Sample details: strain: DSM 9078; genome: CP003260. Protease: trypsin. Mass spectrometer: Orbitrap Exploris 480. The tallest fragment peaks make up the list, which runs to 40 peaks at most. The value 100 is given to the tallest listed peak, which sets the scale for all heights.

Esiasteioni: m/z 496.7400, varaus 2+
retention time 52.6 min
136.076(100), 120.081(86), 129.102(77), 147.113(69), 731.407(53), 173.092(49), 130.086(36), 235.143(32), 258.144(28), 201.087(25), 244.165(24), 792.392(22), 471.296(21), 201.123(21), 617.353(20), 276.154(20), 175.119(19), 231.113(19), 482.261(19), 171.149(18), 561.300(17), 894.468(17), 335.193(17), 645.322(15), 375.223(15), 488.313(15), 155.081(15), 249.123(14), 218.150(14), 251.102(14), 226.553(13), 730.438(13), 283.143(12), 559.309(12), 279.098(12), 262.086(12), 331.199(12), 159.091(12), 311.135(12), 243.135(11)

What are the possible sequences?
AEFYFSTK
Assignment confidence: 0.99
Also possible: -

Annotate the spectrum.
147.113: y1 | 335.193: y3 | 482.261: y4 | 645.322: y5 | 792.392: y6 | 201.087: b2 | 129.102: y1-H2O | 130.086: y1-NH3 | 173.092: a2 | 120.081: F immonium | 136.076: Y immonium

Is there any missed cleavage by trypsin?
No, none.